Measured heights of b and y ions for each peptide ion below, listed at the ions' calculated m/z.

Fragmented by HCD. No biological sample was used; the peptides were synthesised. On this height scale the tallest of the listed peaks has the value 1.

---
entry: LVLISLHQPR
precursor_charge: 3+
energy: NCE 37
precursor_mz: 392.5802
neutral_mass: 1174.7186
mz_array: [175.12, 213.16, 269.15, 272.17, 325.69, 369.21, 400.23, 425.75, 537.29, 650.37, 737.41, 850.49, 963.57]
intensity_array: [0.12, 0.24, 0.38, 0.40, 0.06, 0.15, 0.29, 0.05, 0.54, 0.17, 1.00, 0.20, 0.01]
assignment: ["y1+", "b2+", "y4++", "y2+", "y5++", "y6++", "y3+", "y7++", "y4+", "y5+", "y6+", "y7+", "y8+"]

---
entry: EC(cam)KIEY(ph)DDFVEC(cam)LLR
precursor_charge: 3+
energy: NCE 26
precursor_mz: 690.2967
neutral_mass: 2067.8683
mz_array: [175.12, 288.20, 345.68, 395.22, 401.29, 468.75, 561.32, 567.20, 640.73, 690.36, 789.43, 936.50, 1133.39, 1280.45]
intensity_array: [0.03, 0.02, 0.02, 0.06, 0.03, 0.02, 0.10, 0.06, 0.07, 1.00, 0.16, 0.03, 0.06, 0.02]
assignment: ["y1+", "y2+", "y5++", "y6++", "y3+", "y7++", "y4+", "b8++", "b9++", "y5+", "y6+", "y7+", "b8+", "b9+"]

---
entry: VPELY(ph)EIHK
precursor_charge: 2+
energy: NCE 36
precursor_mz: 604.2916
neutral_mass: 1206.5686
mz_array: [147.11, 197.13, 284.17, 326.17, 397.26, 439.26, 441.71, 526.30, 554.76, 682.28, 769.33, 811.33, 882.41, 924.41, 1011.45, 1108.51]
intensity_array: [0.23, 0.16, 0.39, 0.07, 0.13, 0.01, 0.03, 0.07, 1.00, 0.01, 0.30, 0.05, 0.52, 0.01, 0.22, 0.15]
assignment: ["y1+", "b2+", "y2+", "b3+", "y3+", "b4+", "y6++", "y4+", "y8++", "b5+", "y5+", "b6+", "y6+", "b7+", "y7+", "y8+"]

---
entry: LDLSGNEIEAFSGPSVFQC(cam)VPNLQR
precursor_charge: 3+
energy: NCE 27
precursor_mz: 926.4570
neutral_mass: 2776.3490
mz_array: [175.12, 229.12, 303.18, 314.18, 342.20, 363.72, 416.26, 429.23, 443.73, 507.76, 530.30, 581.30, 600.30, 627.36, 722.87, 726.43, 729.34, 751.38, 794.90, 842.43, 868.43, 886.46, 903.95, 968.47, 971.47, 1014.51, 1042.51, 1161.58, 1175.07, 1189.57, 1260.65, 1276.61, 1333.63, 1347.68, 1444.74, 1501.76, 1517.71, 1588.79]
intensity_array: [0.06, 0.02, 0.06, 0.05, 0.02, 0.02, 0.02, 0.03, 0.02, 0.03, 0.03, 0.05, 0.02, 1.00, 0.11, 0.18, 0.10, 0.07, 0.07, 0.09, 0.03, 0.38, 0.02, 0.02, 0.08, 0.28, 0.09, 0.38, 0.02, 0.10, 0.04, 0.07, 0.04, 0.03, 0.04, 0.03, 0.02, 0.02]
assignment: ["y1+", "b2+", "y2+", "y5++", "b3+", "y6++", "y3+", "b4+", "y7++", "y8++", "y4+", "y9++", "b6+", "y5+", "y12++", "y6+", "b7+", "y13++", "y14++", "b8+", "y15++", "y7+", "y16++", "y17++", "b9+", "y8+", "b10+", "y9+", "y21++", "b11+", "y10+", "b12+", "b13+", "y11+", "y12+", "y13+", "b15+", "y14+"]

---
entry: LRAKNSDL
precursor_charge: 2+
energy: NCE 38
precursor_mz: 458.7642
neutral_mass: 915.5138
mz_array: [132.10, 247.13, 270.19, 393.22, 402.22, 469.32, 583.37, 670.40, 785.43, 803.44]
intensity_array: [1.00, 0.15, 0.26, 0.41, 0.47, 0.42, 0.18, 0.16, 0.36, 0.22]
assignment: ["y1+", "y2+", "b2+", "b7++", "y7++", "b4+", "b5+", "b6+", "b7+", "y7+"]

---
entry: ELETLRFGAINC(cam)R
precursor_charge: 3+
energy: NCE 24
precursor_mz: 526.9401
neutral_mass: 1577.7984
mz_array: [175.12, 243.13, 281.64, 317.16, 335.15, 345.67, 419.21, 449.19, 497.26, 509.27, 553.80, 562.28, 604.32, 633.31, 668.84, 690.34, 725.39, 837.40]
intensity_array: [0.01, 0.07, 0.07, 0.02, 0.02, 0.01, 0.01, 0.28, 0.38, 0.02, 0.41, 0.15, 0.93, 0.09, 1.00, 0.08, 0.06, 0.05]
assignment: ["y1+", "b2+", "y4++", "y5++", "y2+", "y6++", "y7++", "y3+", "y8++", "b9++", "y9++", "y4+", "y10++", "y5+", "y11++", "y6+", "y12++", "y7+"]

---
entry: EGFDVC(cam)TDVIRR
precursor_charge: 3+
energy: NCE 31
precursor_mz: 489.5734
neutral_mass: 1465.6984
mz_array: [175.12, 187.07, 272.19, 329.70, 380.23, 460.24, 509.78, 567.29, 640.82, 669.34, 759.45]
intensity_array: [0.11, 0.03, 0.15, 0.04, 0.16, 1.00, 0.68, 0.78, 0.16, 0.13, 0.01]
assignment: ["y1+", "b2+", "y4++", "y5++", "y6++", "y7++", "y8++", "y9++", "y10++", "y11++", "y6+"]

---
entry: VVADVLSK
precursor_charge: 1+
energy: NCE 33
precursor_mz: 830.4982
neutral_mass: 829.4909
mz_array: [147.11, 199.14, 234.14, 270.18, 347.23, 385.21, 446.30, 484.28, 561.32, 597.36, 632.36, 731.43]
intensity_array: [0.07, 0.29, 0.24, 0.07, 0.42, 1.00, 0.31, 0.37, 0.13, 0.12, 0.19, 0.05]
assignment: ["y1+", "b2+", "y2+", "b3+", "y3+", "b4+", "y4+", "b5+", "y5+", "b6+", "y6+", "y7+"]

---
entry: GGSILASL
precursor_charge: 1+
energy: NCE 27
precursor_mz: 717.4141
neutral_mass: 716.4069
mz_array: [132.10, 219.13, 315.17, 403.26, 428.25, 499.29, 586.32]
intensity_array: [0.54, 0.17, 0.31, 0.30, 0.61, 1.00, 0.66]
assignment: ["y1+", "y2+", "b4+", "y4+", "b5+", "b6+", "b7+"]

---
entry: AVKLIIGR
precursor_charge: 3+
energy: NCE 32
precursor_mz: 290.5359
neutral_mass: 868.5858
mz_array: [171.11, 173.12, 175.12, 232.14, 299.21, 345.22, 412.29, 458.31, 571.39]
intensity_array: [0.11, 0.05, 0.68, 1.00, 0.12, 0.76, 0.35, 0.27, 0.30]
assignment: ["b2+", "y3++", "y1+", "y2+", "b3+", "y3+", "b4+", "y4+", "y5+"]